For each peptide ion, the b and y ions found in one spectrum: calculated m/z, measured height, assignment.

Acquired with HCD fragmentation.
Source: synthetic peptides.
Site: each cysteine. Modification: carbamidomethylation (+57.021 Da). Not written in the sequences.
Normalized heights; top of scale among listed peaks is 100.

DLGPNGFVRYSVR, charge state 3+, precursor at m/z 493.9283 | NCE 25
175.119	1	y1
229.118	8	b2
274.187	1	y2
286.140	2	b3
340.696	1	y5++
390.230	1	y6++
463.764	1	y7++
492.275	3	y8++
524.283	1	y4
549.296	4	y9++
597.823	19	y10++
626.333	100	y11++
682.875	1	y12++

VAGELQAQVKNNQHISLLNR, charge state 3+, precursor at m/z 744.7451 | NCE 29
171.113	34	b2
175.119	9	y1
228.134	25	b3
289.162	10	y2
357.177	35	b4
402.246	10	y3
426.756	13	y7++
470.261	11	b5
515.330	7	y4
547.807	5	y9++
598.320	9	b6
602.362	73	y5
604.828	12	y10++
668.876	36	y11++
690.865	7	b13++
715.446	43	y6
718.410	34	y12++
759.395	15	b14++
782.439	33	y13++
797.415	7	b8
815.937	8	b15++
817.958	100	y14++
852.505	30	y7
881.987	73	y15++
896.484	7	b9
938.529	61	y16++
980.564	6	y8
1031.561	83	y18++
1067.080	19	y19++
1208.649	12	y10
1336.744	6	y11

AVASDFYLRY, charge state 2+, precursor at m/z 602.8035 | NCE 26
171.113	64	b2
182.081	3	y1
242.150	18	b3
329.182	5	b4
338.182	10	y2
381.203	1	y5++
438.716	1	y6++
444.209	4	b5
451.266	11	y3
482.232	1	y7++
512.267	3	b9++
517.751	7	y8++
567.285	3	y9++
591.277	2	b6
614.330	19	y4
754.341	1	b7
761.398	22	y5
867.425	1	b8
876.425	22	y6
963.457	44	y7
1023.526	2	b9
1034.494	100	y8
1133.563	1	y9

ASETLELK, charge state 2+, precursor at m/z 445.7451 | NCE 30
147.113	21	y1
159.076	46	b2
251.665	1	y4++
260.197	58	y2
288.119	2	b3
302.189	1	y5++
389.167	3	b4
389.239	24	y3
410.227	3	y7++
502.324	30	y4
603.371	97	y5
732.414	100	y6
819.446	73	y7

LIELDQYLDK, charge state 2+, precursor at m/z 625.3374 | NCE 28
147.113	11	y1
227.175	46	b2
262.140	8	y2
356.218	16	b3
375.224	5	y3
512.253	4	y8++
538.287	6	y4
568.795	8	y9++
666.346	11	y5
781.373	25	y6
894.457	28	y7
1023.499	100	y8
1136.583	6	y9

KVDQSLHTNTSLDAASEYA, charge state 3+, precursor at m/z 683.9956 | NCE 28
253.118	79	y2
343.198	5	b3
469.193	3	y4
471.256	3	b4
562.788	4	b10++
606.304	13	b11++
662.846	14	b12++
671.372	6	b6
720.360	64	b13++
755.878	100	b14++
791.397	78	b15++
808.431	8	b7
834.913	35	b16++
899.434	79	b17++
909.479	4	b8

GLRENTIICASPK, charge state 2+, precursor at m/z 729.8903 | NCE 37
147.113	36	y1
244.166	100	y2
327.214	6	b3
331.198	17	y3
562.265	7	y5
671.347	14	b6
784.431	21	b7
897.515	25	b8
1057.546	13	b9
1128.583	10	b10
1215.615	27	b11

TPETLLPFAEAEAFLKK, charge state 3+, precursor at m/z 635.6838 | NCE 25
147.113	9	y1
199.108	30	b2
275.208	6	y2
303.702	2	y5++
328.150	14	b3
368.224	2	y6++
388.292	4	y3
403.742	13	y7++
429.198	9	b4
468.263	11	y8++
503.782	15	y9++
535.360	8	y4
542.282	13	b5
577.316	2	y10++
606.397	16	y5
625.843	100	y11++
655.366	46	b6
682.385	31	y12++
735.440	21	y6
738.927	21	y13++
752.419	3	b7
789.451	34	y14++
806.477	23	y7
853.972	36	y15++
899.487	14	b8
902.498	9	y16++
935.520	17	y8
970.524	8	b9
1006.557	13	y9
1099.567	4	b10
1153.625	3	y10
1170.604	1	b11
1250.678	12	y11
1299.647	1	b12
1363.762	1	y12
1370.684	1	b13
1517.752	1	b14
1630.836	1	b15

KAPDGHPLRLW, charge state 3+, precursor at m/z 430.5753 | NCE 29
200.139	7	b2
205.097	3	y1
235.124	1	b5++
303.653	7	b6++
318.181	2	y2
342.713	34	y5++
411.243	7	y6++
412.219	2	b4
439.753	13	y7++
469.241	5	b5
474.282	7	y3
486.772	1	b9++
497.267	22	y8++
543.314	1	b10++
545.793	100	y9++
581.312	24	y10++
587.366	8	y4
606.299	5	b6
684.419	66	y5
821.478	2	y6
878.500	3	y7
993.526	7	y8